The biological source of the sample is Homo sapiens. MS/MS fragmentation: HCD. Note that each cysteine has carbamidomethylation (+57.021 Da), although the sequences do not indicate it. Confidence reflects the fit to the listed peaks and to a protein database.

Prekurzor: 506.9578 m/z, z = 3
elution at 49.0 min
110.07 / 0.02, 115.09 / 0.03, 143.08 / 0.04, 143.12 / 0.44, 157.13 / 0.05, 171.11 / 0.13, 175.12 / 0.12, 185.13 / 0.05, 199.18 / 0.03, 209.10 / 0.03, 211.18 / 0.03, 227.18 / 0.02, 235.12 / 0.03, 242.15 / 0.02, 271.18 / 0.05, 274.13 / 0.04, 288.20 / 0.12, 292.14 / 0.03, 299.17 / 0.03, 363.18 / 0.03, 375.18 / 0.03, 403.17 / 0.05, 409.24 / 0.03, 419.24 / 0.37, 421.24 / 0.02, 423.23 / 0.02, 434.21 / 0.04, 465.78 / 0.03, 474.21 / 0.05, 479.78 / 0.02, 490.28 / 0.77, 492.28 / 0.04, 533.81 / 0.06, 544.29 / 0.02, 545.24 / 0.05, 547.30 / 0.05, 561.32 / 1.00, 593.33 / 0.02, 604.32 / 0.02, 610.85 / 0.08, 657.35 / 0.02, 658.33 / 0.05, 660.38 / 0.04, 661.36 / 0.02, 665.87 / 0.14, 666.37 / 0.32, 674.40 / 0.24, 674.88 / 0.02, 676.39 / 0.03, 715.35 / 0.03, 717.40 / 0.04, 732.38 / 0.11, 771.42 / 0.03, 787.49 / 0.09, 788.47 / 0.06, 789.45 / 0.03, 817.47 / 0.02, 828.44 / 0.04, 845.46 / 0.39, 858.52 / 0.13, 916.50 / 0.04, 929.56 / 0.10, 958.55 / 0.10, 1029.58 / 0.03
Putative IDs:
  GLQGPHAALLAAMLR - 0.99
Calculated mass: 1517.8501 Da; Precursor mass error: +1.0 ppm; Bond coverage: 12 of 14; Organism: Homo sapiens; Precursor neutral mass: 1517.852 Da; Order taken from the database: G1-L2, G4-P5
Peak identities: 175.12 [y1] | 288.20 [y2] | 419.24 [y3] | 490.28 [y4] | 561.32 [y5] | 674.40 [y6] | 787.49 [y7] | 858.52 [y8] | 929.56 [y9] | 533.81 [y10++] | 610.85 [y12++] | 674.88 [y13++] | 171.11 [b2] | 299.17 [b3] | 732.38 [b8] | 845.46 [b9] | 423.23 [b9++] | 958.55 [b10] | 479.78 [b10++] | 1029.58 [b11] | 544.29 [y5-NH3] | 666.37 [y13-NH3++] | 715.35 [b8-NH3] | 828.44 [b9-NH3] | 143.12 [a2] | 271.18 [a3] | 817.47 [a9] | 115.09 [internal AA-CO] | 143.08 [internal AA] | 157.13 [internal AL-CO] | 185.13 [internal AL] | 199.18 [internal LL-CO] | 209.10 [internal HA] | 227.18 [internal LL] | 235.12 [internal PH] | 242.15 [internal LQ] | 292.14 [internal GPH] | 363.18 [internal GPHA] | 110.07 [H immonium]